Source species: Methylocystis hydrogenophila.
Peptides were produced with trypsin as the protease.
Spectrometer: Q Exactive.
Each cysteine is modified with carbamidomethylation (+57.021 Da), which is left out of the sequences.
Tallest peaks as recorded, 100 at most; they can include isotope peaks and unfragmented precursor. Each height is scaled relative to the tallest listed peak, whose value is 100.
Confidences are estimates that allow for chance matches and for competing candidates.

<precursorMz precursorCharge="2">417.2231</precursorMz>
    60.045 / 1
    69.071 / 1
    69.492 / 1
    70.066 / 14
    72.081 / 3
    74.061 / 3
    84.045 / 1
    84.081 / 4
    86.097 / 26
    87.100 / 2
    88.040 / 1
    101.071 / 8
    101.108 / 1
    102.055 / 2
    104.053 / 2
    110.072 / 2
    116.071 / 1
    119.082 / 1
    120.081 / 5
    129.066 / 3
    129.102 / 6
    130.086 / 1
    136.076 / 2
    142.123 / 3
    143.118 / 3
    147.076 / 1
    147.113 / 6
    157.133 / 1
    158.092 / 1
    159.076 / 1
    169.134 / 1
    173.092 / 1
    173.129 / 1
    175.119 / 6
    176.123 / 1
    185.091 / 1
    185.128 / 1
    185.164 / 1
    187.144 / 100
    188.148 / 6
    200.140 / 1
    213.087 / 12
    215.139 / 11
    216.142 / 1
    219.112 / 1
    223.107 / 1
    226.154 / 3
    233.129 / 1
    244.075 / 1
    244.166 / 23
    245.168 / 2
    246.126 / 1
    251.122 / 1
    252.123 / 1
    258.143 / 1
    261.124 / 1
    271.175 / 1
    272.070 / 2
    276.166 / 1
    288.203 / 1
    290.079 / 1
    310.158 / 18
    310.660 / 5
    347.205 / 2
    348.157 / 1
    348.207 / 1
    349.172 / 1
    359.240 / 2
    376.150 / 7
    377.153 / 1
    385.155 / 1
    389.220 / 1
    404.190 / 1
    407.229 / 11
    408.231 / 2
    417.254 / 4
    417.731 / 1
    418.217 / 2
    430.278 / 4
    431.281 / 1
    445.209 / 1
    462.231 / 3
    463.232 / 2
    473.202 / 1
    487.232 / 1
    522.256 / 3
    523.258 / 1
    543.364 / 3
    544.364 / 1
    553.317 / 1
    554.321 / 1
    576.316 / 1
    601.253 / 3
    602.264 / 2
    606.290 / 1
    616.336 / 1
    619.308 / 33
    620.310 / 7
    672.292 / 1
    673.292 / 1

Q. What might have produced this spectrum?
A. {"TIPDYPK": "98%"}

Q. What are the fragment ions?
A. 187.14 (a2) | 619.31 (y5) | 86.10 (imm(L/I)) | 244.17 (y2) | 310.16 (y5^2) | 70.07 (imm(P)) | 213.09 (internal PD) | 407.23 (y3) | 215.14 (b2) | 376.15 (internal PDY) | 620.31 (y5 isotope) | 129.10 (y1-18) | 188.15 (a2 isotope) | 147.11 (y1) | 310.66 (y5^2 isotope) | 84.08 (imm(K-17)) | 226.15 (y2-18) | 74.06 (a1) | 522.26 (y4) | 87.10 (imm(L/I) isotope) | 136.08 (imm(Y)) | 245.17 (y2 isotope) | 408.23 (y3 isotope) | 130.09 (y1-17) | 88.04 (imm(D)) | 473.20 (internal PDYP) | 185.09 (internal PD-28) | 216.14 (b2 isotope) | 377.15 (internal PDY isotope) | 101.11 (imm(K)) | 389.22 (y3-18) | 523.26 (y4 isotope) | 261.12 (internal YP) | 233.13 (internal YP-28)

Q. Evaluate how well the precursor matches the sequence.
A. The calculated m/z equals 417.2238; accordingly, the error equals -1.7 ppm.